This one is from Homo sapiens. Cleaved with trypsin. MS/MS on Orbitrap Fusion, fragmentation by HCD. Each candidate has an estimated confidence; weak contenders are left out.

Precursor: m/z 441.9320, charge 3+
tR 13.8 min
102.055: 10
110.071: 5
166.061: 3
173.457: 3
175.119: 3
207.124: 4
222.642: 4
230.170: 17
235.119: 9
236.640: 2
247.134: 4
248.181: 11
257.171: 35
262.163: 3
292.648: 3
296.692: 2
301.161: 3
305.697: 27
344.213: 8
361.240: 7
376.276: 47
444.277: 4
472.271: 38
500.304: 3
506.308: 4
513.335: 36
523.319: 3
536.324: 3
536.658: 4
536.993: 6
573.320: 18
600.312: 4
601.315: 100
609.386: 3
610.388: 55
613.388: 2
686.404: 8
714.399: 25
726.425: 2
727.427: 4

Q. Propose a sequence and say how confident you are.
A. [+229.1629]-NQEIPHK[+229.1629]
Match probability: 0.99

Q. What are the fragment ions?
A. y1 (376.276), y2 (513.335), y2^2+ (257.171), y3 (610.388), y3^2+ (305.697), b1 (344.213), b2 (472.271), b3 (601.315), b4 (714.399), a2 (444.277), a3 (573.320), a4 (686.404), PH-CO internal (207.124), PH internal (235.119), Imm-E (102.055), Imm-H (110.071), cleaved tag (230.170)

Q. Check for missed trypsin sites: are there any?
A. Missed cleavages: none.